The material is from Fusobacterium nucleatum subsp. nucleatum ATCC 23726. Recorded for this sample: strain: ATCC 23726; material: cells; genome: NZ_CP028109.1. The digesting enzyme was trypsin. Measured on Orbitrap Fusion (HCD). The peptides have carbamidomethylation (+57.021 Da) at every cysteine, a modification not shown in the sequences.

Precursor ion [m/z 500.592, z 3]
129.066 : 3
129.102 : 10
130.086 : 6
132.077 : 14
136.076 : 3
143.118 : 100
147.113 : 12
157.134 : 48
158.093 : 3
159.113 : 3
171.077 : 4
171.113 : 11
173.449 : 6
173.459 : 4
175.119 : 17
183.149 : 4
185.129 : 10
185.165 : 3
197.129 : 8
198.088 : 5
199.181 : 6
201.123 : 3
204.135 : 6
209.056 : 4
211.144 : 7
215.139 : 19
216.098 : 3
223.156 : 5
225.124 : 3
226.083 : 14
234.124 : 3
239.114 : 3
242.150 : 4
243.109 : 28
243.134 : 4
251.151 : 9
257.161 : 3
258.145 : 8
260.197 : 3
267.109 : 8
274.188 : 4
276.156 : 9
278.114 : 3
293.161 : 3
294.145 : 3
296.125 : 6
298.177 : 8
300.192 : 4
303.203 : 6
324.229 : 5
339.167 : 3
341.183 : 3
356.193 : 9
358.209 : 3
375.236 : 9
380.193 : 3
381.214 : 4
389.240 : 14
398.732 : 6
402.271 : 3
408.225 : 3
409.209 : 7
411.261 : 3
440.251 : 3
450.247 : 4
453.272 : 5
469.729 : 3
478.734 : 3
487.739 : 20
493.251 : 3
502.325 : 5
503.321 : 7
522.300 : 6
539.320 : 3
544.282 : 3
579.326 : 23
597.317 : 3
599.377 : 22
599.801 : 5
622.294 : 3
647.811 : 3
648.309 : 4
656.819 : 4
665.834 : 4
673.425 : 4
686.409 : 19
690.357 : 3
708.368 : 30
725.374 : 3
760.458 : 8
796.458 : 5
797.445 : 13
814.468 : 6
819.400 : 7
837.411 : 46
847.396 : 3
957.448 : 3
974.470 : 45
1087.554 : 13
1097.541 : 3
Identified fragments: {"a2": 143.118, "y1-NH3": 158.093, "b2": 171.113, "y1": 175.119, "int. TV": 201.123, "int. LH-CO": 223.156, "int. HE-CO": 239.114, "int. QL": 242.150, "int. NQ": 243.109, "int. LH": 251.151, "a3": 257.161, "int. HE": 267.109, "y2": 274.188, "int. INQ": 356.193, "y3-NH3": 358.209, "y3": 375.236, "int. LHE": 380.193, "y8-H2O(2+)": 478.734, "y8(2+)": 487.739, "int. NQLH": 493.251, "y4": 522.300, "y9(2+)": 544.282, "y5": 579.326, "y10-NH3(2+)": 599.801, "y11-NH3(2+)": 656.819, "y6-H2O": 690.357, "y6": 708.368, "y7-H2O": 819.400, "y7": 837.411, "y8-NH3": 957.448, "y8": 974.470, "y9": 1087.554}
Peptide candidates:
1. GINQLHEEGFTVR - 0.99
Mods: none; Theoretical neutral mass: 1498.7528 Da; Backbone bonds with an ion: 10 of 12; Protein: ATPase, AAA family (spoVK, D5RFJ7); Residues: 351-363